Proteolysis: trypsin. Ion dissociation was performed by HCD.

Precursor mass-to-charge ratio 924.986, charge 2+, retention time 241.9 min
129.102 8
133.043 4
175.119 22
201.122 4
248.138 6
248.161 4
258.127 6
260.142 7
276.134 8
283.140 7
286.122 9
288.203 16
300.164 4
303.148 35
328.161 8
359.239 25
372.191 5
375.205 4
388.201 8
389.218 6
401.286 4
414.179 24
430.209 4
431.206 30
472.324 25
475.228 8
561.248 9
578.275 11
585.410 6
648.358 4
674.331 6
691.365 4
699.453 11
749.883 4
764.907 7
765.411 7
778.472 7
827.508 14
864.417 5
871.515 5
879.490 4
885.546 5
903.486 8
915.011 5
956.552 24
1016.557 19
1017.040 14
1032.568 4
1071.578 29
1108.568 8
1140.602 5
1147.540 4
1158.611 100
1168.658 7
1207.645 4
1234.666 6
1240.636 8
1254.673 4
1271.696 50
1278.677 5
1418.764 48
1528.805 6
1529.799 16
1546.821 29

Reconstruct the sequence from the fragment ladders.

Charge 2+ and m/z 924.986 put the neutral mass of the precursor at 1847.957 Da.

y series read C-terminus first; origin at water plus a proton (19.018):
y1 175.119: +156.101 = R
y2 288.203: +113.084 = L/I
y3 359.239: +71.036 = A
y4 472.324: +113.085 = L/I
y5 585.410: +113.086 = L/I
y6 699.453: +114.043 = N
y7 827.508: +128.055 = Q
y8 956.552: +129.044 = E
y9 1071.578: +115.026 = D
y10 1158.611: +87.033 = S
y11 1271.696: +113.085 = L/I
y12 1418.764: +147.068 = F
y13 1546.821: +128.057 = Q
Final y -> MH+: 302.14 = a stretch that the mass alone does not identify

Series: b; read from: N-terminus; start: a proton (1.007):
b? 303.148: +302.141 = a stretch that the mass alone does not identify
b? 431.206: +128.058 = Q
b? 578.275: +147.069 = F
b? 691.365: +113.090 = L/I

Result: <gap 302.141>QFLSDEQNLLALR, incomplete where a mass is shown. L stands for leucine or isoleucine, which have the same mass.

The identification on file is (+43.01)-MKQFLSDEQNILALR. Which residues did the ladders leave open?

Gap 302.141 -> (+43.01)-MK (302.141)
Total: 1847.956 Da calculated, 1847.957 Da from the precursor.

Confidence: near certain
Peaks accounted for: 175.119 [y1], 201.122 [LS internal], 248.138 [QF-CO internal], 276.134 [QF internal], 286.122 [b2-NH3], 288.203 [y2], 303.148 [b2], 359.239 [y3], 389.218 [QFL internal], 414.179 [b3-NH3], 431.206 [b3], 472.324 [y4], 561.248 [b4-NH3], 578.275 [b4], 585.410 [y5], 674.331 [b5-NH3], 691.365 [b5], 699.453 [y6], 764.907 [y13-H2O²⁺], 765.411 [y13-H2O²⁺ 13C], 827.508 [y7], 956.552 [y8], 1071.578 [y9], 1140.602 [y10-H2O], 1158.611 [y10], 1254.673 [y11-NH3], 1271.696 [y11], 1418.764 [y12], 1528.805 [y13-H2O], 1529.799 [y13-NH3], 1546.821 [y13]